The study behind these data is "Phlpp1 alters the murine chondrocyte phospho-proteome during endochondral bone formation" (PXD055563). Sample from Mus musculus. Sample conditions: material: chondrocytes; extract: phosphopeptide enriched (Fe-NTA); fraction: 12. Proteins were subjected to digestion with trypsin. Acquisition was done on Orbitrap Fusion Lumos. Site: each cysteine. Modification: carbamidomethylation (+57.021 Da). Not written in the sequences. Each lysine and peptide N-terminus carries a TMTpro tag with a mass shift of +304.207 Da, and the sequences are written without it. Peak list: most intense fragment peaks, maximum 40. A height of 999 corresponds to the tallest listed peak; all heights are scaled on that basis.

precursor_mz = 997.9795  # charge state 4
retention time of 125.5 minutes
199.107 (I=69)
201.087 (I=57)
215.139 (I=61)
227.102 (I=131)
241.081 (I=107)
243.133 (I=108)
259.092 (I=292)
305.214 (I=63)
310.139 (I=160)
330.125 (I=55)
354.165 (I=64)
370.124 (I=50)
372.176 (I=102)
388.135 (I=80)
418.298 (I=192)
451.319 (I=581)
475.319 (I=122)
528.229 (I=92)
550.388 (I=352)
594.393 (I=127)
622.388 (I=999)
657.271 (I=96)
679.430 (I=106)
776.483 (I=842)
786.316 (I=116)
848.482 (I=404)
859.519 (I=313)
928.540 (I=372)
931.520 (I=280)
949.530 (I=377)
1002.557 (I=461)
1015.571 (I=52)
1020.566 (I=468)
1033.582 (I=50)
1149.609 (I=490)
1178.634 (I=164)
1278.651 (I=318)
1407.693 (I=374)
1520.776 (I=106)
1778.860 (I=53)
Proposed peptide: IGFPETAEEELEEIASENSDSIYSST(+79.97)PEVK
Est. probability: 50%
Lower-ranked matches: IGFPETAEEELEEIASENSDS(+79.97)IYSSTPEVK, 15%; IGFPETAEEELEEIAS(+79.97)ENSDSIYSSTPEVK, 15%; IGFPETAEEELEEIASENS(+79.97)DSIYSSTPEVK, 15%
Same sequence; the site is what is uncertain.
Protein: Serine-threonine kinase receptor-associated protein (Strap, Q9Z1Z2)
What each peak is for the leading candidate: int PE-CO = 199.107 | int AE = 201.087 | int EL-CO = 215.139 | int PE = 227.102 | int EE-H2O = 241.081 | int EL = 243.133 | int EE = 259.092 | whole tag = 305.214 | int EEL-H2O = 354.165 | int EEE-H2O = 370.124 | int EEL = 372.176 | int EEE = 388.135 | b(1) = 418.298 | y(1) = 451.319 | b(2) = 475.319 | int PETAE = 528.229 | y(2) = 550.388 | a(3) = 594.393 | b(3) = 622.388 | int PETAEE = 657.271 | y(3) = 679.430 | y(4) = 776.483 | b(5) = 848.482 | y(5)-H3PO4 = 859.519 | b(6)-H2O = 931.520 | b(6) = 949.530 | b(7)-H2O = 1002.557 | b(7) = 1020.566 | y(7)-H3PO4 = 1033.582 | b(8) = 1149.609 | b(9) = 1278.651 | b(10) = 1407.693 | b(11) = 1520.776 | b(13) = 1778.860